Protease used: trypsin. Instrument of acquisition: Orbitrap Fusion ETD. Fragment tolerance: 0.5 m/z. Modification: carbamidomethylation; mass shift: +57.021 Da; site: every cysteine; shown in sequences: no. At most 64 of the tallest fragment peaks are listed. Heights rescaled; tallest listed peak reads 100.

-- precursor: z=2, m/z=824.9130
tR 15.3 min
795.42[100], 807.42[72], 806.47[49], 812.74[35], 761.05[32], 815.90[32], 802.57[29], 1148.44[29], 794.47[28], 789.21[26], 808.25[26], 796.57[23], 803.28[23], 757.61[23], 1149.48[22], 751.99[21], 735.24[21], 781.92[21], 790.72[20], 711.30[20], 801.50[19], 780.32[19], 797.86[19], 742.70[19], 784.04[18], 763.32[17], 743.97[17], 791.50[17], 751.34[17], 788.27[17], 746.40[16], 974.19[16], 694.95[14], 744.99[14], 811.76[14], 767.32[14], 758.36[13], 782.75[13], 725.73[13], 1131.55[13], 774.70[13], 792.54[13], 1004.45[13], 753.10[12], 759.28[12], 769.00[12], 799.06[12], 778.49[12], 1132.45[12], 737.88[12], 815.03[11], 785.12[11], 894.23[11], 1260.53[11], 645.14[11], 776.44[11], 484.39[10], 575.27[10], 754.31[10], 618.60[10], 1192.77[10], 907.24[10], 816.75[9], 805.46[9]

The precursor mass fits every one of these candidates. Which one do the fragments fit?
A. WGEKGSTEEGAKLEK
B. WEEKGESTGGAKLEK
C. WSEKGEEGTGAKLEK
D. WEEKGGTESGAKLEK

Option A.

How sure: 99%
Fragment matches: {"645.14": "b_6 or y_6", "746.40": "b_7", "815.90": "prec-H2O++", "1004.45": "b_9 or y_9", "1148.44": "y_11", "1149.48": "y_11 isotope", "1260.53": "b_12"}